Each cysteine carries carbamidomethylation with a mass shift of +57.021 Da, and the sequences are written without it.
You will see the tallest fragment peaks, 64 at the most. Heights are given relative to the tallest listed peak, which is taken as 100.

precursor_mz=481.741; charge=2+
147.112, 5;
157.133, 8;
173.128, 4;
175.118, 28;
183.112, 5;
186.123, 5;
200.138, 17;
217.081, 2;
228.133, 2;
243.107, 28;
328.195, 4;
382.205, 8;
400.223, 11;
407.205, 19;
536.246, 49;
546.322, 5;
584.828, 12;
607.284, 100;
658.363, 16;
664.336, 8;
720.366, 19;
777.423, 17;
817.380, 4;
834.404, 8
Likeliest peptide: GANLAEMTR [near certain]
PTMs: none
Explained intensity: 72%
Backbone bonds with an ion: 6 of 8
Assigned peaks: 175.118 = y(1); 200.138 = int NL-CO; 228.133 = int NL; 243.107 = b(3); 407.205 = y(3); 536.246 = y(4); 607.284 = y(5); 720.366 = y(6); 817.380 = y(7)-NH3; 834.404 = y(7)

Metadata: Conditions of this sample: organism: Homo sapiens; material: dental calculus (archaeological); extract: SP3 protein extraction, trypsin digest. The digesting enzyme was trypsin. Instrument for these spectra: Q Exactive.